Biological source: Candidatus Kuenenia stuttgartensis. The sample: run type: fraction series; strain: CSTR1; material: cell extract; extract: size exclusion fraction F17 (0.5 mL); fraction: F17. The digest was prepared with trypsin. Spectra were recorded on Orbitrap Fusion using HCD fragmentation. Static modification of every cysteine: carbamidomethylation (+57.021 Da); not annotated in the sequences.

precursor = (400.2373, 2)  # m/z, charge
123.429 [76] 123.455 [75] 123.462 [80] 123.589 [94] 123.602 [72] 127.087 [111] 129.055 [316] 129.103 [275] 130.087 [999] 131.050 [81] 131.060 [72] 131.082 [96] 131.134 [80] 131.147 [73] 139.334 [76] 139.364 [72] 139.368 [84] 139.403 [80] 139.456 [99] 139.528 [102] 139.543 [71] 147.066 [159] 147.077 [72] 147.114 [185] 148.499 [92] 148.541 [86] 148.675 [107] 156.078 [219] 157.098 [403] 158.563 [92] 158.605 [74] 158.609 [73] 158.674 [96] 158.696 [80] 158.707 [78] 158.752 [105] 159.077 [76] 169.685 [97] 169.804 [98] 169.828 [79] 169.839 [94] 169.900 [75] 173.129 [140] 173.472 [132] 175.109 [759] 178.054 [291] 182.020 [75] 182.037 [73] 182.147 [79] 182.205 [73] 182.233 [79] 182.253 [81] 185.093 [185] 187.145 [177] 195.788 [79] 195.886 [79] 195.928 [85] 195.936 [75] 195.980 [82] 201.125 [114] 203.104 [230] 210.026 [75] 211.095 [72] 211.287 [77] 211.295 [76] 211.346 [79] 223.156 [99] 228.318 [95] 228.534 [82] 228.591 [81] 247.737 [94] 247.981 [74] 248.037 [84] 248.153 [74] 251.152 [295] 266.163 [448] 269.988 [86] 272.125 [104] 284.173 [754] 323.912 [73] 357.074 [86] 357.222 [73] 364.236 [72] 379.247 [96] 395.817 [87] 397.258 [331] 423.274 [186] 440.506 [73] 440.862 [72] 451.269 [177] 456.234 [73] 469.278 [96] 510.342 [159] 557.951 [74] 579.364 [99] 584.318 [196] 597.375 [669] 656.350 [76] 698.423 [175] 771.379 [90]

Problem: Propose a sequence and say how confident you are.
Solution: TTSILHK (99%)

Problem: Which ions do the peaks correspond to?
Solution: [(147.11, "y1"), (284.17, "y2"), (397.26, "y3"), (510.34, "y4"), (597.38, "y5"), (698.42, "y6"), (203.10, "b2"), (129.10, "y1-18"), (130.09, "y1-17"), (266.16, "y2-18"), (379.25, "y3-18"), (579.36, "y5-18"), (185.09, "b2-18"), (272.13, "b3-18"), (175.11, "a2"), (364.24, "internal ILH"), (451.27, "internal SILH")]

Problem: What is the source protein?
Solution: Protein-L-isoaspartate O-methyltransferase (pcm, Q1PVH9, Kuenenia stuttgartiensis), residues 51 to 57.

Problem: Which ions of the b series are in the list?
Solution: b2.